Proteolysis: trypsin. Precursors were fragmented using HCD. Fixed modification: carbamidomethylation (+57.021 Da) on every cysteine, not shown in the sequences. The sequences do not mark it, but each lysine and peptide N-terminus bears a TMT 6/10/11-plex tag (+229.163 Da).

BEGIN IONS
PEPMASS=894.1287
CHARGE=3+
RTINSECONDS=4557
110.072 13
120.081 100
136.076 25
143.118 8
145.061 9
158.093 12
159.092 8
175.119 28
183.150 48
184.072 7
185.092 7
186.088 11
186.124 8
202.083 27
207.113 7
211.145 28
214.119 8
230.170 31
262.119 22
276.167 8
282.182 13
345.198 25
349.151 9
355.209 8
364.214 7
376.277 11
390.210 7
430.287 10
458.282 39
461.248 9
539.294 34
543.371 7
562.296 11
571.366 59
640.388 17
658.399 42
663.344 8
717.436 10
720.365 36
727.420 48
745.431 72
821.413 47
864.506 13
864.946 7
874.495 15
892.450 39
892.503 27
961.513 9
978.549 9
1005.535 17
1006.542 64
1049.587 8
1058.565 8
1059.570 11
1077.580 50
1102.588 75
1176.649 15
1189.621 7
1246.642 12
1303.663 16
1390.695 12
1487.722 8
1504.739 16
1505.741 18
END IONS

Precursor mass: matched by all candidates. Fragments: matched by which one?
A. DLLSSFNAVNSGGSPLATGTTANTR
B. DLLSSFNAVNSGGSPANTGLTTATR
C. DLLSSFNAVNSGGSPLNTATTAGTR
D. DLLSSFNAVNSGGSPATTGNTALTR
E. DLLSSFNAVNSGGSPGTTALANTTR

A: DLLSSFNAVNSGGSPLATGTTANTR. A count of matched b and y ions gives 25 for A, 18 for B, 19 for C, 18 for D and 19 for E.

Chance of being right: 99%
Explained peaks: y1 (175.119); y2 (276.167); y3 (390.210); y4 (461.248); y5 (562.296); y6 (663.344); y7 (720.365); y8 (821.413); y9 (892.450); y10 (1005.535); y11 (1102.588); y12 (1189.621); y13 (1246.642); y14 (1303.663); y15 (1390.695); y16 (1504.739); b1 (345.198); b2 (458.282); b3 (571.366); b4 (658.399); b5 (745.431); b6 (892.503); b7 (1006.542); b8 (1077.580); b9 (1176.649); y1-17 (158.093); y16-17 (1487.722); b4-18 (640.388); b5-18 (727.420); b6-18 (874.495); b8-18 (1059.570); a2 (430.287); a3 (543.371); a5 (717.436); a6 (864.506); a7 (978.549); a8 (1049.587); internal SG (145.061); internal PL-28 (183.150); internal NS-18 (184.072); internal SP (185.092); internal NA (186.088); internal VN-28 (186.124); internal NS (202.083); internal PL (211.145); internal VN (214.119); internal FN (262.119); internal PLA (282.182); internal SFN (349.151); F immonium (120.081); whole tag (230.170); y16 isotope (1505.741)